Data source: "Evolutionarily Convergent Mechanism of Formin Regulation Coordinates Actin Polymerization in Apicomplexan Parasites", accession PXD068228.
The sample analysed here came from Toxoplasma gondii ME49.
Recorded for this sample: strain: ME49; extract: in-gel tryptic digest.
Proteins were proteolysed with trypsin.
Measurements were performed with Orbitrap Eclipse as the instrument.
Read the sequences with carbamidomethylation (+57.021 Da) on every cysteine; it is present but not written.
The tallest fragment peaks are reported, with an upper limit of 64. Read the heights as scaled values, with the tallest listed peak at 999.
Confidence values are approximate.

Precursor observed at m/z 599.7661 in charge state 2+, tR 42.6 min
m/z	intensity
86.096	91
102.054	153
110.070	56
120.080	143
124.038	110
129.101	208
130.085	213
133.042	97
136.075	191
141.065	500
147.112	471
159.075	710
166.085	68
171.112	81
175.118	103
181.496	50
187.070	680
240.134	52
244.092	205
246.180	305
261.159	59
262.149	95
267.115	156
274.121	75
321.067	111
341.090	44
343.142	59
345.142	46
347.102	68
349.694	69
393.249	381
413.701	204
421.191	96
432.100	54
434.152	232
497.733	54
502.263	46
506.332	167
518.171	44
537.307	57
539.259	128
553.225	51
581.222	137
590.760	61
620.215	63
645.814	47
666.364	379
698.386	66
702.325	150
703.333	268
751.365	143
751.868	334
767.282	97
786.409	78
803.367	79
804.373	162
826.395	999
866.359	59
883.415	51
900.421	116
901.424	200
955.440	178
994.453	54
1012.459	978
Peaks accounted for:
m/z 147.112: y1
m/z 246.180: y2
m/z 393.249: y3
m/z 506.332: y4
m/z 666.364: y5
m/z 826.395: y6
m/z 413.701: y6++
m/z 955.440: y7
m/z 1012.459: y8
m/z 187.070: b2
m/z 244.092: b3
m/z 129.101: y1-H2O
m/z 130.085: y1-NH3
m/z 994.453: y8-H2O
m/z 497.733: y8-H2O++
m/z 159.075: a2
m/z 590.760: parent-H2O++
m/z 261.159: int. LF
m/z 274.121: int. CL
m/z 321.067: int. CC
m/z 347.102: int. GEC
m/z 421.191: int. CLF
m/z 434.152: int. CCL
m/z 581.222: int. CCLF
m/z 86.096: imm. L/I
m/z 102.054: imm. E
m/z 120.080: imm. F
m/z 133.042: imm. C(cam)
Proposed sequence: GEGECCLFVK (0.99)
PTMs: only the fixed ones | Elemental formula: C50H79N13O17S2 | Calculated monoisotopic mass: 1197.5158 Da | Mass error: +1.5 ppm | Intensity explained: 65% | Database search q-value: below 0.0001 | From protein: Ribosomal L1p/L10e family protein (TGME49_314750, A0A125YLK2) | Position in protein: 177-186 | Taxon: Toxoplasma gondii | Order taken from the database: G1-E2
Probable co-eluting peptide: VM(ox)KEYEVPTYGYGSR (3+, m/z 598.95): y1 175.118, y2 262.149, y5 539.259, y6 702.325, y7 803.367, y8 900.421